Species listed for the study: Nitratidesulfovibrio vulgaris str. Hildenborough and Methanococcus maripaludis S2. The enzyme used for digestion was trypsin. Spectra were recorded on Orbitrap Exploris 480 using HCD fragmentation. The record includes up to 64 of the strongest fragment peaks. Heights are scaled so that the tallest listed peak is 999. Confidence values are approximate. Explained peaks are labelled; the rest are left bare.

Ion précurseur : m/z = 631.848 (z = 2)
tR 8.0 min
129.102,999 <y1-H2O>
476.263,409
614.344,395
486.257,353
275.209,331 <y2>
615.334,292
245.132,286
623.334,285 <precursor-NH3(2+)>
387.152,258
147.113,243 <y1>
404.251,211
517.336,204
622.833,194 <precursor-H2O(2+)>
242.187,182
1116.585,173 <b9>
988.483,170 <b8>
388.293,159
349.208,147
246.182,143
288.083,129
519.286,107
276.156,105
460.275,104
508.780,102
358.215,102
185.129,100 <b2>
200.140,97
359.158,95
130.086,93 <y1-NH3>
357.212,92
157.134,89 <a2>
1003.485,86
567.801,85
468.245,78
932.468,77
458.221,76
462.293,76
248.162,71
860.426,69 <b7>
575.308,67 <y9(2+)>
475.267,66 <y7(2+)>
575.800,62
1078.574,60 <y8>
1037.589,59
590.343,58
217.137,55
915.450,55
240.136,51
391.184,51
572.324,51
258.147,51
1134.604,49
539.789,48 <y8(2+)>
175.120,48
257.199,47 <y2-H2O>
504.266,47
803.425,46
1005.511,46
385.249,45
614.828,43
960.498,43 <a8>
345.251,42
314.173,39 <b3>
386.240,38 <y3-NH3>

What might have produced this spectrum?
LAEFRENQKK - near certain

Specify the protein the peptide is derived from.
N5-carboxyaminoimidazole ribonucleotide mutase (purE, Q6M0I8, Methanococcus maripaludis), residues 134 to 143.

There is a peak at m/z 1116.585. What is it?
The peak at m/z 1116.585 is the ion b9, which here means the first 9 residues (LAEFRENQK), charge 1+.

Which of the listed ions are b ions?
b2, b3, b7, b8 and b9.

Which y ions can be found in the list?
y1, y2, y7, y8 and y9.